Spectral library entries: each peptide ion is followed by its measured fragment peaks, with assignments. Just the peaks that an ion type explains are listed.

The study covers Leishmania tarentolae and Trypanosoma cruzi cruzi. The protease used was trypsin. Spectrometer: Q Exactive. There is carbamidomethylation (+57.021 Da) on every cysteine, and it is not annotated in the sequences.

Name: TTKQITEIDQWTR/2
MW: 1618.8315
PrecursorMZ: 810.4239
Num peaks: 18
175.120 13 y(1)
203.102 7 b(2)
230.150 13 int TK
276.168 12 y(2)
331.197 14 b(3)
441.245 19 b(4)-18
459.253 36 b(4)
572.341 21 b(5)
590.305 34 y(4)
705.330 16 y(5)
709.370 37 y(11)(2+)
802.421 12 b(7)
818.419 15 y(6)
947.457 23 y(7)
1048.504 100 y(8)
1161.583 72 y(9)
1272.627 15 y(10)-17
1289.645 61 y(10)
Confidence: almost certain, 99%